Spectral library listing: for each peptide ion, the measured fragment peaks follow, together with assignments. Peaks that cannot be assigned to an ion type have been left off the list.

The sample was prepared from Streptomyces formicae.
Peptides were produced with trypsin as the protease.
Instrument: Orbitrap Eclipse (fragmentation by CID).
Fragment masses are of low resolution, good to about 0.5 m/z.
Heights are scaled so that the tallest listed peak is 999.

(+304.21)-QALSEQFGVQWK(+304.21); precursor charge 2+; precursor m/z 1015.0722
433.27 320 b1
451.33 494 y1
504.32 261 b2
589.37 84 a3
617.43 415 b3
637.39 639 y2
704.38 177 b4
748.41 255 y3-NH3
765.48 676 y3
766.37 128 y3 isotope
833.42 385 b5
864.53 162 y4
921.53 682 y5
922.52 129 y5 isotope
961.52 463 b6
962.47 180 b6 isotope
1068.57 476 y6
1069.57 89 y6 isotope
1090.70 117 b7-H2O
1108.55 626 b7
1109.55 110 b7 isotope
1165.58 310 b8
1179.60 175 y7-NH3
1180.57 80 y7-NH3 isotope
1196.71 324 y7
1197.65 91 y7 isotope
1236.69 94 a9
1264.66 999 b9
1265.64 242 b9 isotope
1325.65 279 y8
1392.70 788 b10
1393.67 203 b10 isotope
1412.73 709 y9
1413.68 236 y9 isotope
1525.78 257 y10
1526.73 75 y10 isotope
1550.82 76 a11
1561.77 90 b11-NH3
1578.79 461 b11
1596.84 494 y11
1597.83 144 y11 isotope
ID confidence: firm